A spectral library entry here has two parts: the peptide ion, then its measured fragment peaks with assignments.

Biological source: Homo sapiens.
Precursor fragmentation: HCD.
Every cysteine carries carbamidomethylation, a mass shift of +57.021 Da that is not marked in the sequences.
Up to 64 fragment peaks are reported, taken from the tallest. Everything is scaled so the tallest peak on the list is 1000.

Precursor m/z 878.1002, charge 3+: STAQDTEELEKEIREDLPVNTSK
BEGIN PEAKS
116.0703 / 91
129.1021 / 110 y1-H2O
130.0857 / 38 y1-NH3
143.0811 / 147
147.1119 / 101 y1
161.0914 / 235 a2
171.0757 / 345 b2-H2O
189.0863 / 342 b2
200.1026 / 151 internal AQ
234.1439 / 170 y2
242.1126 / 434 b3-H2O
244.0919 / 88 internal QD
260.1235 / 71 b3
277.1502 / 149
315.1291 / 118 internal AQD
335.1918 / 122 y3
388.1804 / 92 b4
449.2344 / 144 y4
503.2090 / 124 b5
636.3487 / 396 y11++
645.3539 / 306 y6
700.8680 / 102 y12++
710.6976 / 90
749.0436 / 61
758.4333 / 283 y7
764.9172 / 249 y13++
780.0537 / 69
785.7251 / 117
786.0569 / 374
791.7275 / 213 y20+++
803.7261 / 151
809.7379 / 147
815.4072 / 703 y21+++
829.4374 / 237 y14++
843.4136 / 68
849.0846 / 164 y22+++
866.4266 / 116
872.0952 / 377 precursor-H2O+++
872.4276 / 735 precursor-NH3+++
873.4456 / 88
885.9781 / 212 y15++
937.9285 / 108 b16++
941.9858 / 57 y16-NH3++
950.5035 / 287 y16++
994.4697 / 79 b17++
1006.5155 / 92 y17-NH3++
1015.0231 / 375 y17++
1056.5471 / 63 y18-H2O++
1057.0386 / 93 y18-NH3++
1065.5492 / 666 y18++
1092.5465 / 74
1114.0477 / 141 y19-H2O++
1114.5531 / 275 y19-NH3++
1123.0609 / 1000 y19++
1149.5533 / 71 b20++
1169.5680 / 74
1178.0865 / 62 y20-H2O++
1178.5778 / 303 y20-NH3++
1187.0897 / 337 y20++
1205.0919 / 92
1213.6010 / 56 y21-H2O++
1214.1069 / 119 y21-NH3++
1222.6128 / 348 y21++
1361.5922 / 68 b12
END PEAKS
Conf.: high

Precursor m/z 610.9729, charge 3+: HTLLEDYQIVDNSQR
BEGIN PEAKS
110.0722 / 102 immonium H
119.0497 / 73
120.0814 / 61
129.0664 / 23
136.0766 / 850 immonium Y
158.0932 / 20 y1-NH3
175.1199 / 166 y1
185.1661 / 99
196.1461 / 24
215.1042 / 22 internal VD
215.1407 / 27 internal TL
221.0855 / 76
221.1051 / 19 b2-H2O
227.0676 / 20
239.0953 / 22
239.1156 / 197 b2
251.1032 / 118
285.0111 / 90
286.1521 / 30 y2-NH3
290.1632 / 79
292.1304 / 95 internal YQ
299.0647 / 47
303.1802 / 50 y2
316.1795 / 20
329.1466 / 19 internal VDN
344.1243 / 23
348.1376 / 46
352.2005 / 99 b3
355.0719 / 409
358.1644 / 22 internal LED
389.1496 / 19
390.2105 / 108 y3
416.2903 / 25
447.2726 / 31 b4-H2O
465.2853 / 163 b4
471.2485 / 21 y8-H2O++
486.2495 / 26 y4-H2O
487.2281 / 146 y4-NH3
504.2554 / 818 y4
531.3145 / 21
576.3163 / 59 b5-H2O
594.3268 / 147 b5
602.2520 / 98 y5-NH3
619.2828 / 699 y5
673.3322 / 19
691.3448 / 199 b6-H2O
700.3442 / 25 y6-H2O
701.3319 / 102 y6-NH3
709.3561 / 913 b6
718.3517 / 1000 y6
758.4468 / 92
814.4125 / 30 y7-NH3
831.4348 / 366 y7
854.4103 / 80 b7-H2O
857.5016 / 93
872.4238 / 86 b7
889.4485 / 28
942.4732 / 78 y8-NH3
943.4644 / 21
959.5003 / 28 y8
982.4653 / 86 b8-H2O
988.5562 / 70
1000.4797 / 288 b8
1113.5575 / 46 b9
END PEAKS
Conf.: high

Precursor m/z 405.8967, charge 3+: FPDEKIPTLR
BEGIN PEAKS
120.0811 / 751 immonium F
129.1026 / 173
136.0763 / 59
149.0239 / 34
169.0862 / 89
175.1194 / 142 y1
185.0929 / 41 internal PD-CO
187.0966 / 17
187.1450 / 58
211.1440 / 18 internal IP
213.0872 / 146 internal PD
217.1343 / 54 a2
227.1282 / 20
240.1347 / 108
243.6556 / 285 y4++
245.1293 / 22 b2
249.1602 / 50
260.1981 / 18
278.1610 / 130
284.0087 / 15
288.2034 / 40 y2
292.1592 / 62
312.1815 / 18
313.0253 / 40
317.9778 / 14
321.1315 / 14
342.1308 / 119 internal PDE
350.8713 / 44
351.6970 / 21
356.8733 / 116 y9+++
360.1563 / 38 b3
371.2343 / 52
373.1748 / 15 internal DEK
389.2524 / 169 y3
419.7611 / 41 y7-H2O++
425.2612 / 20
428.7675 / 56 y7++
442.2788 / 21
452.2164 / 36
458.2648 / 16
468.2959 / 93 y4-H2O
469.2811 / 38 y4-NH3
470.2246 / 120 internal PDEK
470.3345 / 47
482.2993 / 18
486.3053 / 1000 y4
486.7820 / 47
489.2007 / 59 b4
518.3361 / 16
532.2523 / 47
534.8068 / 175 y9++
535.3087 / 193 y9++ isotope
536.2874 / 80
543.2936 / 14
555.3156 / 39
565.2986 / 79
583.3076 / 104 internal PDEKI
599.3870 / 153 y5
617.2939 / 114 b5
645.3378 / 37
727.4858 / 52 y6
730.3777 / 22 b6
856.5327 / 57 y7
971.5567 / 39 y8
END PEAKS
Conf.: high